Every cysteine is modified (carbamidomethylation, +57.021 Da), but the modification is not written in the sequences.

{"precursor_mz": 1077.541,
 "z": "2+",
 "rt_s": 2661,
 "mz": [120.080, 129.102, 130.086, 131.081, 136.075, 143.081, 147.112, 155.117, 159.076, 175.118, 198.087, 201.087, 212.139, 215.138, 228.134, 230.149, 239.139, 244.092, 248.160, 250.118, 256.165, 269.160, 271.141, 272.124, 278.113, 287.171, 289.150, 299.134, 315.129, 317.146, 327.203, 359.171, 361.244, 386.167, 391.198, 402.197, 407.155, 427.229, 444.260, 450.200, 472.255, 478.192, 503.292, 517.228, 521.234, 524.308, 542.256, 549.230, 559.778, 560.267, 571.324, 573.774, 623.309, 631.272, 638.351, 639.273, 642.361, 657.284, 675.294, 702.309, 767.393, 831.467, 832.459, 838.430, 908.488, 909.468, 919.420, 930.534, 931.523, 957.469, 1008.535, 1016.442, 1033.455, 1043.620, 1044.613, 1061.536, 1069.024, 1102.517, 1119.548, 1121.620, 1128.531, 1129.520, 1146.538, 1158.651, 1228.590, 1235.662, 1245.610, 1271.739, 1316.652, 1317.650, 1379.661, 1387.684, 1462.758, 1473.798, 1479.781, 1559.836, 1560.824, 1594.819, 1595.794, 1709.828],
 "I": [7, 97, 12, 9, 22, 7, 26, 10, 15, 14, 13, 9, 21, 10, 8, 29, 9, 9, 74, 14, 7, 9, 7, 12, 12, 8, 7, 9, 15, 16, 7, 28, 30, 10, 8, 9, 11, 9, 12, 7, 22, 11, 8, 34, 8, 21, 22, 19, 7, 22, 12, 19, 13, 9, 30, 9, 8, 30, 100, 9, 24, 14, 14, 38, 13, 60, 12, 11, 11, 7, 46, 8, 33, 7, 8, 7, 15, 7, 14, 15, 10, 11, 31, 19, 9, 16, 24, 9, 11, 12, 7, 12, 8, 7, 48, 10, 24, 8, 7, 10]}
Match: GTGTKDDPFNIVAAQ[Deamidated]NYITK
Posterior probability: 95%
Alternative assignments: none found
Chemical formula: C95H148N24O33; Monoisotopic mass: 2153.0641 Da; Bonds covered: 16 of 19; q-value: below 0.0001; Observed mass: 2153.067 Da; Order not fixed by the main ion series: G1-T2, G3-T4, P8-F9
Fragment ions:
- y1, 147.112
- y2, 248.160
- y3, 361.244
- y4, 524.308
- y5, 638.351
- y6, 767.393
- y7, 838.430
- y8, 909.468
- y9, 1008.535
- y10, 1121.620
- y11, 1235.662
- y13, 1479.781
- y14, 1594.819
- y15, 1709.828
- b2, 159.076
- b4, 317.146
- b6, 560.267
- b7, 675.294
- b9, 919.420
- b10, 1033.455
- b10^2, 517.228
- b11, 1146.538
- b11^2, 573.774
- b12, 1245.610
- b12^2, 623.309
- b13, 1316.652
- b14, 1387.684
- y1-H2O, 129.102
- y1-NH3, 130.086
- y2-H2O, 230.149
- y13-NH3, 1462.758
- b3-H2O, 198.087
- b4-H2O, 299.134
- b5-H2O, 427.229
- b6-H2O, 542.256
- b7-H2O, 657.284
- b11-H2O, 1128.531
- b11-NH3, 1129.520
- b12-NH3, 1228.590
- a2, 131.081
- a4, 289.150
- p-NH3^2, 1069.024
- int AA, 143.081
- int AQ[Deamidated], 201.087
- int IT, 215.138
- int NI, 228.134
- int Q[Deamidated]N, 244.092
- int NY-CO, 250.118
- int GTK-H2O, 269.160
- int AAQ[Deamidated], 272.124
- int NY, 278.113
- int GTK, 287.171
- int AQ[Deamidated]N, 315.129
- int NIV, 327.203
- int PFN, 359.171
- int AAQ[Deamidated]N, 386.167
- int NYI, 391.198
- int GTKD, 402.197
- int Q[Deamidated]NY, 407.155
- int PFNI, 472.255
- int AQ[Deamidated]NY, 478.192
- int PFNIV, 571.324
- int PFNIVA, 642.361
- imm F, 120.080
- imm Y, 136.075
- b13 M+1, 1317.650

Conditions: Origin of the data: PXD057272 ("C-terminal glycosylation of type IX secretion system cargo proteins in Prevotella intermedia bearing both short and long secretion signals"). This sample is of Prevotella intermedia ATCC 25611 = DSM 20706 origin. Experimental condition: strain: ATCC 25611; medium: brain-heart infusion and tryptic soy broth with hemin, vitamin K and cysteine; time: 24 h growth. The peptides come from proteins digested with trypsin. The measurements were made on Orbitrap Fusion Lumos.